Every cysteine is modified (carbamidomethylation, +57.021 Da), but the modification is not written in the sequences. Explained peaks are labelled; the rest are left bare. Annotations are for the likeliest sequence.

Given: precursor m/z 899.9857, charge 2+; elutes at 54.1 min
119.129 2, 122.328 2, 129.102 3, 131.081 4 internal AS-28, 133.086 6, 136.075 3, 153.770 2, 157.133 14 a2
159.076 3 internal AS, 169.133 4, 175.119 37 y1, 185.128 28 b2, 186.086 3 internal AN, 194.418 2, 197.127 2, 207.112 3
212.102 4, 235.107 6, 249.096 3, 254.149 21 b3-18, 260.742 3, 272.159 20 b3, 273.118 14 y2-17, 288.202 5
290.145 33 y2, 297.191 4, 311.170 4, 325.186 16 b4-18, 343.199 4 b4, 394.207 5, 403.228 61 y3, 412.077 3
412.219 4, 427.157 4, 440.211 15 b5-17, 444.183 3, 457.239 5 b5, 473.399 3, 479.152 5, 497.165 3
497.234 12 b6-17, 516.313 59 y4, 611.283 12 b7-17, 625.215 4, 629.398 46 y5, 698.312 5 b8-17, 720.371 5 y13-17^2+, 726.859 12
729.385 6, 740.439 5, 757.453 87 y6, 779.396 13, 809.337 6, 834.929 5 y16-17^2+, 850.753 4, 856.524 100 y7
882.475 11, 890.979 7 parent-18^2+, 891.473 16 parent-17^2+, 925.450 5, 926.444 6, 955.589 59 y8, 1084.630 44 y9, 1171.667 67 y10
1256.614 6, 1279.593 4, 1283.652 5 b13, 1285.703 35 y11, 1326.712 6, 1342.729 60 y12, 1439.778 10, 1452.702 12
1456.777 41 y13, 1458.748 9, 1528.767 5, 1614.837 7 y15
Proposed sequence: LASANGNSEVVQLLLDR (confidence 0.99)
Modifications: none; Molecular formula: C76H131N23O27; Theoretical neutral mass: 1797.9585 Da; Intensity explained: 82%; Backbone bonds with an ion: 15 of 16; Observed mass: 1797.957 Da

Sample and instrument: Species of origin: Homo sapiens. Fragmentation = HCD.